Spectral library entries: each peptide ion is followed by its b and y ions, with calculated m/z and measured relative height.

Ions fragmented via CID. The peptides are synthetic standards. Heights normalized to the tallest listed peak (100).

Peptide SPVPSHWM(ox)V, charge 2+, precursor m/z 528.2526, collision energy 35
(185.092 6.0) "b2"
(265.122 2.0) "y2"
(284.160 26.0) "b3"
(386.676 5.0) "y6++"
(396.195 2.0) "b7++"
(436.210 27.0) "y7++"
(451.201 6.0) "y3"
(469.713 37.0) "b8++"
(484.737 7.0) "y8++"
(588.260 2.0) "y4"
(605.304 5.0) "b6"
(675.292 2.0) "y5"
(772.345 100.0) "y6"
(791.383 4.0) "b7"
(871.413 10.0) "y7"
(938.419 2.0) "b8"

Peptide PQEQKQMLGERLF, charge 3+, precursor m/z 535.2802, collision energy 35
(166.086 14.0) "y1"
(226.119 10.0) "b2"
(279.170 2.0) "y2"
(355.161 7.0) "b3"
(367.713 6.0) "y6++"
(370.190 9.0) "b6++"
(433.234 3.0) "y7++"
(435.271 16.0) "y3"
(483.220 19.0) "b4"
(492.253 17.0) "b8++"
(497.263 22.0) "y8++"
(520.763 19.0) "b9++"
(561.310 5.0) "y9++"
(564.314 7.0) "y4"
(585.285 4.0) "b10++"
(611.315 19.0) "b5"
(621.336 77.0) "y5"
(625.340 14.0) "y10++"
(663.335 11.0) "b11++"
(689.861 38.0) "y11++"
(719.877 100.0) "b12++"
(734.420 29.0) "y6"
(739.373 4.0) "b6"
(753.890 21.0) "y12++"
(865.460 14.0) "y7"
(870.414 3.0) "b7"
(993.519 2.0) "y8"

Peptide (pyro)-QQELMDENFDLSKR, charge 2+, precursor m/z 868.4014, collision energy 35
(303.214 3.0) "y2"
(369.140 70.0) "b3"
(390.246 16.0) "y3"
(440.238 1.0) "y7++"
(482.225 65.0) "b4"
(503.330 49.0) "y4"
(504.759 14.0) "y8++"
(562.273 5.0) "y9++"
(613.265 20.0) "b5"
(618.357 34.0) "y5"
(627.793 23.0) "y10++"
(684.335 36.0) "y11++"
(728.292 6.0) "b6"
(748.856 16.0) "y12++"
(765.425 25.0) "y6"
(781.346 1.0) "b13++"
(812.885 1.0) "y13++"
(857.335 3.0) "b7"
(879.468 41.0) "y7"
(971.378 1.0) "b8"
(1008.511 85.0) "y8"
(1118.446 22.0) "b9"
(1123.538 100.0) "y9"
(1254.578 50.0) "y10"
(1367.662 6.0) "y11"
(1496.705 1.0) "y12"

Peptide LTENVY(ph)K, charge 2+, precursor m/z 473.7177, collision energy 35
(147.113 1.0) "y1"
(215.139 36.0) "b2"
(344.182 7.0) "b3"
(366.652 5.0) "y5++"
(390.142 28.0) "y2"
(417.176 16.0) "y6++"
(458.225 6.0) "b4"
(489.211 10.0) "y3"
(557.293 6.0) "b5"
(603.254 35.0) "y4"
(732.296 100.0) "y5"
(800.323 4.0) "b6"
(833.344 31.0) "y6"

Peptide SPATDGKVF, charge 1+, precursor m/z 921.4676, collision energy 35
(357.177 2.0) "b4"
(450.271 9.0) "y4"
(472.204 11.0) "b5"
(529.225 6.0) "b6"
(565.298 2.0) "y5"
(657.320 53.0) "b7"
(666.346 11.0) "y6"
(737.383 10.0) "y7"
(756.389 100.0) "b8"
(834.436 2.0) "y8"

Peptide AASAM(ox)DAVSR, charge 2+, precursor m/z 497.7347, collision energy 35
(175.119 4.0) "y1"
(230.114 3.0) "b3"
(262.151 23.0) "y2"
(301.151 2.0) "b4"
(347.663 7.0) "y6++"
(361.219 12.0) "y3"
(383.182 6.0) "y7++"
(426.698 100.0) "y8++"
(432.257 11.0) "y4"
(448.186 6.0) "b5"
(462.216 13.0) "y9++"
(547.283 15.0) "y5"
(563.213 5.0) "b6"
(634.250 6.0) "b7"
(694.319 26.0) "y6"
(733.319 14.0) "b8"
(765.356 11.0) "y7"
(820.351 2.0) "b9"
(852.388 28.0) "y8"

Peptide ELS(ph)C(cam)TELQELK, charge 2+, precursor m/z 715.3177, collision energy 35
(243.134 4.0) "b2"
(260.197 26.0) "y2"
(315.695 1.0) "y5++"
(389.239 45.0) "y3"
(410.132 7.0) "b3"
(430.740 3.0) "y7++"
(510.755 4.0) "y8++"
(517.298 75.0) "y4"
(570.163 4.0) "b4"
(594.254 18.0) "y9++"
(630.382 100.0) "y5"
(650.796 4.0) "y10++"
(671.211 13.0) "b5"
(759.425 34.0) "y6"
(800.253 5.0) "b6"
(860.472 33.0) "y7"
(913.337 3.0) "b7"
(1020.503 10.0) "y8"
(1041.396 4.0) "b8"
(1170.438 3.0) "b9"
(1187.501 18.0) "y9"
(1283.522 5.0) "b10"